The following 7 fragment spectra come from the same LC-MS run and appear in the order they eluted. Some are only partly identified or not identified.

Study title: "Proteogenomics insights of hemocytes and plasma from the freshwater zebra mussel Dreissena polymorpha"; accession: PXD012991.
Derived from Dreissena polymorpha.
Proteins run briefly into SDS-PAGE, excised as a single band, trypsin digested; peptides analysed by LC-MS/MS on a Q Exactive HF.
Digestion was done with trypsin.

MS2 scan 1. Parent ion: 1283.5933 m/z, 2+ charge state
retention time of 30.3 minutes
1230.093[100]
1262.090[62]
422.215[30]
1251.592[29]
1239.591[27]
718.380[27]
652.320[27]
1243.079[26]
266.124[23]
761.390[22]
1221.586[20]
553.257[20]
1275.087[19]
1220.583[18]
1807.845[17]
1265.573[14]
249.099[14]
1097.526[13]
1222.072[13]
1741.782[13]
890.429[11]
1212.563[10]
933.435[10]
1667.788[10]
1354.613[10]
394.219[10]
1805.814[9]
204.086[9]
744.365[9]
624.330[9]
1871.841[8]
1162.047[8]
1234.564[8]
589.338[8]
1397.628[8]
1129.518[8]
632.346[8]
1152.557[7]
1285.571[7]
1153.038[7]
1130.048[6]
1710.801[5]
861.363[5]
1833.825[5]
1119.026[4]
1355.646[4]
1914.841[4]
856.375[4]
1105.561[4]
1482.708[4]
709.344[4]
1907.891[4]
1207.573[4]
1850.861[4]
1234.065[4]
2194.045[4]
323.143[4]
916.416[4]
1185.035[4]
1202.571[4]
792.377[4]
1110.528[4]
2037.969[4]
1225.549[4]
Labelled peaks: 589.338 y5 | 718.380 y6 +E | 890.429 y8 +GD | 1152.557 y10 +YV | 1239.591 y11 +S | 1354.613 y12 +D | 1710.801 y15 +GQK[+43.0058] | 1914.841 y17 +GM[+15.9949] | 266.124 b2 +HQ | 323.143 b3 +G | 422.215 b4 +V | 553.257 b5 +M | 652.320 b6 +V | 709.344 b7 +G | 856.375 b8 +M[+15.9949] | 1212.563 b11 +GQK[+43.0058] | 1221.586 y11-H2O | 1850.861 y17-CH4SO | 249.099 b2-NH3 | 792.377 b8-CH4SO | 394.219 a4 | 624.330 a6 | 1251.592 parent-CH4SO++ | 1275.087 parent-NH3++
Peptide matches:
1. HQGVMVGM[+15.9949]GQK[+43.0058]DSYVGDEAQSKR: 80%

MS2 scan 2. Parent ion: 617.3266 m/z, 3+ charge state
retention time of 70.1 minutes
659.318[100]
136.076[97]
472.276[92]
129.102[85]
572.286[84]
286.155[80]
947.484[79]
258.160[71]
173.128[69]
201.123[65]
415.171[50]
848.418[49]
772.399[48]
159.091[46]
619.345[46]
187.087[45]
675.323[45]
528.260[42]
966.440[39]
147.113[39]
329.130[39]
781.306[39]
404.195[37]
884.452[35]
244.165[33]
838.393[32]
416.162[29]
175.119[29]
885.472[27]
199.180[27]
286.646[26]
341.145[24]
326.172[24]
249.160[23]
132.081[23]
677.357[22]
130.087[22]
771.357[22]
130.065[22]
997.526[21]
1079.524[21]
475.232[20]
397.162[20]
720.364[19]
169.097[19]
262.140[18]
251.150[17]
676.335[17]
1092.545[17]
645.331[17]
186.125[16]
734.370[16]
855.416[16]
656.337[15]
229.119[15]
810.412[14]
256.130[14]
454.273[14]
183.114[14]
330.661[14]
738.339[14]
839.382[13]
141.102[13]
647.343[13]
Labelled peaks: 147.113 y1 +K | 454.273 y4 +GHI | 656.337 y6 +SD | 771.357 y7 +D | 884.452 y8 +L | 997.526 y9 +L | 677.357 y12++ +ENI | 229.119 b2 +DL | 129.102 y1-H2O | 130.087 y1-NH3 | 201.123 a2
Peptide matches:
1. DLK[+43.0058]PENILLDSDGHIK: 40%

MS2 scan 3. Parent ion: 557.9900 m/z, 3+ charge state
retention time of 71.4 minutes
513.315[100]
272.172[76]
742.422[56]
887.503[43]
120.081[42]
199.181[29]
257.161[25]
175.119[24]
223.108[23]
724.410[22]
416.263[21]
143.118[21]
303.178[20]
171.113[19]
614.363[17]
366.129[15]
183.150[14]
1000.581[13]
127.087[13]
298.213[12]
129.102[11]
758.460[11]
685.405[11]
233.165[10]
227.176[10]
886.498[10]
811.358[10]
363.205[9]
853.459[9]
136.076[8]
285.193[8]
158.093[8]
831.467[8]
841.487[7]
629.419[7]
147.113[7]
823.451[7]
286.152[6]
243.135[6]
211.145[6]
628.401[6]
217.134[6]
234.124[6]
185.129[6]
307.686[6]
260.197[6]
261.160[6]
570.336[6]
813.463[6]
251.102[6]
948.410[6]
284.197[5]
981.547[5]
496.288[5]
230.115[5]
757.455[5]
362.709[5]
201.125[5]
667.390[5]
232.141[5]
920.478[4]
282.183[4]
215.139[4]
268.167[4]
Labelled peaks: 175.119 y1 +R | 232.141 y2 +G | 303.178 y3 +A | 416.263 y4 +I | 513.315 y5 +P | 257.161 y5++ | 614.363 y6 +T | 307.686 y6++ | 685.405 y7 +A | 742.422 y8 +G | 841.487 y9 +V | 171.113 b2 +AV | 284.197 b3 +L | 831.467 b8 | 158.093 y1-NH3 | 286.152 y3-NH3 | 496.288 y5-NH3 | 667.390 y7-H2O | 724.410 y8-H2O | 362.709 y8-H2O++ | 363.205 y8-NH3++ | 981.547 y11-H2O | 813.463 b8-H2O | 143.118 a2 | 183.150 int(PI-CO) | 185.129 int(IA) | 211.145 int(PI) | 230.115 int(ASA) | 282.183 int(PIA) | 285.193 int(LK[+43.0058]) | 120.081 F immonium
Peptide matches:
1. AVLK[+43.0058]FASAVGATPIAGR: 90%
Monoisotopic mass: 1670.9468 Da
Matched intensity: 56%
Cleavages seen: 11 of 16
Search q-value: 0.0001

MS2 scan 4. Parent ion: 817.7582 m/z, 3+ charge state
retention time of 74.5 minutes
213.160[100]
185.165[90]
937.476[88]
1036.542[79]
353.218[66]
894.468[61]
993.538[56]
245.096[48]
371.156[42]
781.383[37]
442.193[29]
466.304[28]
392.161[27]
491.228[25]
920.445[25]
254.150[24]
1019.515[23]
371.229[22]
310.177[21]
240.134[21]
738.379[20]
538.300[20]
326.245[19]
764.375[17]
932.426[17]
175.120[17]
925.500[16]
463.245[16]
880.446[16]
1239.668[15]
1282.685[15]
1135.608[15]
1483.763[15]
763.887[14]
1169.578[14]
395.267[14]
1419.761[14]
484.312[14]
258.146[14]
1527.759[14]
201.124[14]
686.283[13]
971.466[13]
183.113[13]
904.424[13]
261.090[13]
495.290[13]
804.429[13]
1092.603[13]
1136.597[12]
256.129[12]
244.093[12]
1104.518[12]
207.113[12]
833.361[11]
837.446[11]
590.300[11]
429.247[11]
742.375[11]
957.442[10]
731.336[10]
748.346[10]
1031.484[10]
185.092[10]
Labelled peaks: 310.177 y2 +YK | 538.300 y4 +GK[+43.0058] | 781.383 y6 +NE | 880.446 y7 +V | 937.476 y8 +G | 1036.542 y9 +V | 1135.608 y10 +V | 1282.685 y11 +F | 763.887 y13++ +PM[+15.9949] | 213.160 b2 +VI | 326.245 b3 +I | 484.312 b5 +SA | 925.500 b10 | 1169.578 b12 +PM[+15.9949] | 920.445 y8-NH3 | 1019.515 y9-NH3 | 395.267 b4-H2O | 466.304 b5-H2O | 185.165 a2 | 183.113 int(IS-H2O) | 185.092 int(PS) | 201.124 int(IS) | 244.093 int(NE) | 245.096 int(PM[+15.9949]) | 256.129 int(SAP) | 371.156 int(PSAD) | 392.161 int(PM[+15.9949]F) | 442.193 int(PSADA) | 590.300 int(PM[+15.9949]FVV)
Peptide matches:
1. VIISAPSADAPM[+15.9949]FVVGVNEGK[+43.0058]YK: 90%
Monoisotopic mass: 2450.2515 Da
Matched intensity: 57%
Cleavages seen: 12 of 22
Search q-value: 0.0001

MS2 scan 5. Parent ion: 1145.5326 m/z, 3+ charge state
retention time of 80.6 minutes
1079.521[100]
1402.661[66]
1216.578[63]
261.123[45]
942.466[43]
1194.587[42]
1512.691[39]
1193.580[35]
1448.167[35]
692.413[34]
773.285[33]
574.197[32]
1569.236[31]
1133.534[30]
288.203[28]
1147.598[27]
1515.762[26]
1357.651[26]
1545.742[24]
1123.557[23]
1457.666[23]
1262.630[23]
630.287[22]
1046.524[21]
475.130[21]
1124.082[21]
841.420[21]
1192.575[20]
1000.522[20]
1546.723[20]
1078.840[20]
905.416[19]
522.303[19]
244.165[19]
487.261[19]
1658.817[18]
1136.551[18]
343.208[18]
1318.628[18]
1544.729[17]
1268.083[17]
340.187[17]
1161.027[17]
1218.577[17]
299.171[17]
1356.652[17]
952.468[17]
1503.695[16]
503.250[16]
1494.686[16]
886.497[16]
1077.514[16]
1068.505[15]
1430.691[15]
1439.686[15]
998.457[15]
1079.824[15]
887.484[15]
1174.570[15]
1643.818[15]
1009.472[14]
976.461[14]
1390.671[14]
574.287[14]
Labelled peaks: 288.203 y2 +LR | 841.420 y6 | 942.466 y7 +T | 1079.521 y8 +H | 1216.578 y9 +H | 1402.661 y10 +W | 1515.762 y11 +I | 1643.818 y12 +K | 261.123 b2 +YP | 1009.472 y15-NH3++ | 574.287 int(IWHH)
Peptide matches:
1. YPVEHGVVTN[+0.9840]WDDM[+15.9949]EKIWHHTFYNELR isolated at M+2: 30%
2. YPVEH[+15.9949]GVVTNWDDMEKIWHHTFYNELR isolated at M+3: 25%
3. YPVEHGVVTNWDDM[+15.9949]EKIWHHTFYNELR isolated at M+3: 15%
4. YPVEHGVVTNW[+15.9949]DDMEKIWHHTFYNELR isolated at M+3: 15%

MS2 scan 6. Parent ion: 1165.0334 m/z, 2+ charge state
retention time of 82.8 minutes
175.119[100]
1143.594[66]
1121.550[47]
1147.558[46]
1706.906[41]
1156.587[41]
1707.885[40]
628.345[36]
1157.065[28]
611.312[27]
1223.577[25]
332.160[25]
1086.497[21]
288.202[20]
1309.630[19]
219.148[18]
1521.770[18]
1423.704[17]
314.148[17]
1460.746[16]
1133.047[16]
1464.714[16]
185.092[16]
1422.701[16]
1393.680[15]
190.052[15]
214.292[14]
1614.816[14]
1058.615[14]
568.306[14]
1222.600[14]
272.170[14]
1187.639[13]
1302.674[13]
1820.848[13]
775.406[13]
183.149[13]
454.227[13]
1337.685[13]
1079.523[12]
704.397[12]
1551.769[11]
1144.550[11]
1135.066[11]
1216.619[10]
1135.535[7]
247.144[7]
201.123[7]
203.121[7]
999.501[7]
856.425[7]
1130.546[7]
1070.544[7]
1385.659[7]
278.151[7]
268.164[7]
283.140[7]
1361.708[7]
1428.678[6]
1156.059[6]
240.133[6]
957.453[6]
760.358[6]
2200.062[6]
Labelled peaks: 278.151 y2 +MK | 856.425 y7 | 957.453 y8 +T | 1086.497 y9 +E | 1223.577 y10 +H | 1393.680 y12 +GI | 1464.714 y13 +A | 1551.769 y14 +S | 185.092 b2 +PS | 332.160 b3 +F | 1820.848 y17-CH4SO | 314.148 b3-H2O | 1133.047 parent-CH4SO++ | 1156.059 parent-H2O++
Peptide matches:
1. PSFLGM[+15.9949]ESAGIHETTYNSIMK: 90%
Monoisotopic mass: 2328.0766 Da
Matched intensity: 18%
Cleavages seen: 10 of 20
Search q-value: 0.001

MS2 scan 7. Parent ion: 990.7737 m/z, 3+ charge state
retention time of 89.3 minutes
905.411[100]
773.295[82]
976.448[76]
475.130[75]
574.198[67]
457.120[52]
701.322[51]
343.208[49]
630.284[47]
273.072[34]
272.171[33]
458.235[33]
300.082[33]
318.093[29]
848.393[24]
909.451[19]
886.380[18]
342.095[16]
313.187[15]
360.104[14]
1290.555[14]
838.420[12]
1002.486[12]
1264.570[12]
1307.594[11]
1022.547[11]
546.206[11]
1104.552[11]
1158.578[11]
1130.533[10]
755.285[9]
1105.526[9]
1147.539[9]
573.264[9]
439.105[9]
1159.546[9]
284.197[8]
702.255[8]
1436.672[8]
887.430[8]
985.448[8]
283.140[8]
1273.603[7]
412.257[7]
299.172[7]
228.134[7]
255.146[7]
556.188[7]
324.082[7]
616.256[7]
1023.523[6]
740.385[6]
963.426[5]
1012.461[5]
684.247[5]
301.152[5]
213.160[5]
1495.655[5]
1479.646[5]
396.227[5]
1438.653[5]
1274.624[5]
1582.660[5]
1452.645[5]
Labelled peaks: 272.171 y2 +PR | 343.208 y3 +A | 458.235 y4 +D | 573.264 y5 +D | 630.284 y6 +G | 701.322 y7 +A | 848.393 y8 +F | 905.411 y9 +G | 976.448 y10 +A | 1104.552 y11 +K | 1264.570 y12 +C[+57.0215] | 1012.461 y20++ | 255.146 y2-NH3 | 284.197 int(ALV) | 300.082 int(DDS-H2O) | 313.187 int(VVN) | 318.093 int(DDS) | 412.257 int(VVVN)
Peptide matches:
1. C[+57.0215]DDSDVAALVVVNGSGM[+15.9949]C[+57.0215]KAGFAGDDAPR: 40%